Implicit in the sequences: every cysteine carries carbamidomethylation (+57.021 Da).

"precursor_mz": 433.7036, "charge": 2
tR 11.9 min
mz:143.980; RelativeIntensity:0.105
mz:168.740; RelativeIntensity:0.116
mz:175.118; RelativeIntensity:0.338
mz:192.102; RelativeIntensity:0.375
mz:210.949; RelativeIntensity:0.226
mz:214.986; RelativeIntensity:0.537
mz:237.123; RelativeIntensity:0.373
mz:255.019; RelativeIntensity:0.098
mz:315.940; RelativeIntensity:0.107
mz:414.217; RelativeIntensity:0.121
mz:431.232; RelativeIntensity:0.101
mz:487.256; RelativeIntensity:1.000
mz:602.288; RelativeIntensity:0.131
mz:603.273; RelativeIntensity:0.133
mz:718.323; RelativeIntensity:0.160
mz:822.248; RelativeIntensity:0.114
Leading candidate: YTDPNTR
How sure: 95%
Runners-up: none found
Modified residues: none
Formula: C36H55N11O14
Monoisotopic mass: 865.3930 Da
Mass error: -0.4 ppm
Share of listed intensity explained: 46%
Bond coverage: 3 of 6
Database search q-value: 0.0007
Species: Mycobacterium tuberculosis
Observed mass: 865.393 Da
Order taken from the database: Y1-T2, P4-T6
Assigned peaks: y4 (487.26); a2 (237.12); y1 (175.12); y5 (602.29)

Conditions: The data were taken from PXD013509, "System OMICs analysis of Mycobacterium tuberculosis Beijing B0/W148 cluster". Organism: Mycobacterium tuberculosis. The sample: material: cells; medium: Middlebrook 7H9 with OADC; extract: whole-cell lysate, in-gel trypsin digest. Digestion: trypsin. Spectra from Q Exactive.